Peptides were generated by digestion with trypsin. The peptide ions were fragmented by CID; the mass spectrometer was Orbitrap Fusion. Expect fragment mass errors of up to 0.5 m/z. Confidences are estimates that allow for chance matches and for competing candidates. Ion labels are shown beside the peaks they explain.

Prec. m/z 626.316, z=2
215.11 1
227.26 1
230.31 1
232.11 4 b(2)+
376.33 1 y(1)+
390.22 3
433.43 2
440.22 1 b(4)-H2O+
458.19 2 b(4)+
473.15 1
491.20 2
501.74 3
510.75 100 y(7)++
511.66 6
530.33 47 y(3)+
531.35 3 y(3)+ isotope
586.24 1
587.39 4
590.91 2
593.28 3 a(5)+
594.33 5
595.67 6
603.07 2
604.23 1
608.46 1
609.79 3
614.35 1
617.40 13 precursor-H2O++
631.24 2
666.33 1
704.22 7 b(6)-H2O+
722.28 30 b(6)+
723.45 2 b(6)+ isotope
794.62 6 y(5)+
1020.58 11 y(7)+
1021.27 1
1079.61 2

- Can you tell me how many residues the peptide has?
  Residues: 9.

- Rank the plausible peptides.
  1) AC[+57.0215]PEYTPGK[+229.1629] [99%]

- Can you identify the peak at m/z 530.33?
  The peak at m/z 530.33 belongs to y(3)+, i.e. the last 3 residues (PGK), charge 1+.

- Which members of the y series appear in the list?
  y1, y3, y5 and y7.

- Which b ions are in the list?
  b2, b4 and b6.

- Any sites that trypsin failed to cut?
  There are none.